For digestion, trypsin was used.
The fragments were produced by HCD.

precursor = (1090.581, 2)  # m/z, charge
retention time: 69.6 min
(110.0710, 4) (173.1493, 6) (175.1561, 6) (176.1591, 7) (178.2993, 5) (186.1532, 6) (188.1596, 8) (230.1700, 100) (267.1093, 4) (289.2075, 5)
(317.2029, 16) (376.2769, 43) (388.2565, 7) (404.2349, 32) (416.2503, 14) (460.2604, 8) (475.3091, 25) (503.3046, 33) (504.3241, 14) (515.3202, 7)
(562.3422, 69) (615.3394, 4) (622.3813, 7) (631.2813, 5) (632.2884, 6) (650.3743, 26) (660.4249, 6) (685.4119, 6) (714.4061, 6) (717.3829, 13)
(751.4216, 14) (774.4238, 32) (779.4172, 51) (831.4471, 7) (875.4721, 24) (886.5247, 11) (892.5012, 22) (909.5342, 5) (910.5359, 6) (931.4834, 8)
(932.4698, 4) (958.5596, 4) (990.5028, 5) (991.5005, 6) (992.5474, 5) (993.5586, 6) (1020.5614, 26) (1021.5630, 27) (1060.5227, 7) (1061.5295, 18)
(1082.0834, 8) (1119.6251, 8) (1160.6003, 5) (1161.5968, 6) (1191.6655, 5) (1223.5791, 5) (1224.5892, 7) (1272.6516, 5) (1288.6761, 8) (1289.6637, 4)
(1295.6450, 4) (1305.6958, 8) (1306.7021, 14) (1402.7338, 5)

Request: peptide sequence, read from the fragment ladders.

The precursor sits at m/z 1090.581 with charge 2+, so the neutral mass is 2179.147 Da.

Stepping through the y ions from the C-terminus, beginning from water plus a proton (19.018):
y1 376.2769: +357.2591 = K(+229.16)
y(n) 562.3422: +186.0653 = a gap, perhaps W, or A + D, or E + G
y(n) 774.4238: +212.0816 = a gap, perhaps D + P
y(n) 875.4721: +101.0483 = T
y(n) 990.5028: +115.0307 = D
y(n) 1061.5295: +71.0267 = A
y(n) 1160.6003: +99.0708 = V
y(n) 1288.6761: +128.0758 = Q
Remainder from the last y ion to MH+: 891.48 = an unresolved gap

Reading from the N-terminal end, the b series starts at a proton (1.007):
b1 317.2029: +316.1956 = S with the terminal +229.16
b2 404.2349: +87.0320 = S
b3 503.3046: +99.0697 = V
b4 650.3743: +147.0697 = F
b5 779.4172: +129.0429 = E
b6 892.5012: +113.0840 = L/I
b7 1020.5614: +128.0602 = Q
b8 1119.6251: +99.0637 = V
b(n) 1305.6958: +186.0707 = a gap, perhaps W, or A + D, or E + G

Together the steps give [TMT6plex]-SSVFELQVADT<212.0816><186.0653>K[TMT6plex], with each open stretch written as its mass. L is written for L/I.

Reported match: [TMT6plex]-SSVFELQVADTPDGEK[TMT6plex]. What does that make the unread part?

Gap 212.0816 -> PD (212.080)
Gap 186.0653 -> GE (186.064)
Total: 2179.141 Da calculated, 2179.147 Da from the precursor.

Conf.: 99%
Peak identities: y1 (376.2769), y3 (562.3422), y5 (774.4238), y6 (875.4721), y7 (990.5028), y8 (1061.5295), y9 (1160.6003), y10 (1288.6761), b1 (317.2029), b2 (404.2349), b3 (503.3046), b4 (650.3743), b5 (779.4172), b6 (892.5012), b7 (1020.5614), b8 (1119.6251), b10 (1305.6958), a1 (289.2075), a3 (475.3091), a4 (622.3813), a5 (751.4216), cleaved tag (230.1700), y7 13C (991.5005), b7 13C (1021.5630), y9 13C (1161.5968)